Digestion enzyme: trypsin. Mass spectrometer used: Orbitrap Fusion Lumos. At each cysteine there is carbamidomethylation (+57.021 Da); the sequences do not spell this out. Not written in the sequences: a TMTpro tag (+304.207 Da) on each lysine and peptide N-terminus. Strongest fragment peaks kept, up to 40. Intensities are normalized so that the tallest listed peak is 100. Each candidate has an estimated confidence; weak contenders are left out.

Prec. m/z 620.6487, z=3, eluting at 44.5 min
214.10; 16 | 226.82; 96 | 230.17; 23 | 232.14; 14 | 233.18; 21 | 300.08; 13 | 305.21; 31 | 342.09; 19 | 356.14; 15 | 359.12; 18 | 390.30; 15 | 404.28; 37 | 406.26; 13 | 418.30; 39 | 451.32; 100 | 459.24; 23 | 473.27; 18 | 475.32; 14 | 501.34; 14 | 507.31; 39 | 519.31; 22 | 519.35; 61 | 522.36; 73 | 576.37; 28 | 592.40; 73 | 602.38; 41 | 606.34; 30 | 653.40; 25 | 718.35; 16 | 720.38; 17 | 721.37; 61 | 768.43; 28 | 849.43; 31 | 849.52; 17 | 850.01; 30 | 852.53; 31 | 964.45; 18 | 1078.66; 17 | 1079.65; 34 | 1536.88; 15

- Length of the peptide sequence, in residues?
  Length: 11 residues.

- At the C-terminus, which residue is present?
  Residue: lysine (K).

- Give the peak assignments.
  {"y1+": 451.32, "y2+": 522.36, "y3+": 653.40, "y4+": 768.43, "b1+": 404.28, "b2+": 519.31, "b3+": 606.34, "b4+": 721.37, "b5+": 849.43, "b6+": 964.45, "int. DQD": 359.12, "cleaved tag": 305.21}

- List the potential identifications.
    VDSDQDQDMAK (99%)

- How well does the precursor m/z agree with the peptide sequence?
  The m/z calculates to 620.6482, so the error is +0.8 ppm.

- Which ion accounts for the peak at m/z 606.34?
  Peak m/z 606.34 -> b3+: the first 3 residues (VDS), charge 1+.

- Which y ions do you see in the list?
  y1, y2, y3 and y4.

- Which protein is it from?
  GTPase Der (engA, Q6MLR3), residues 128 to 138.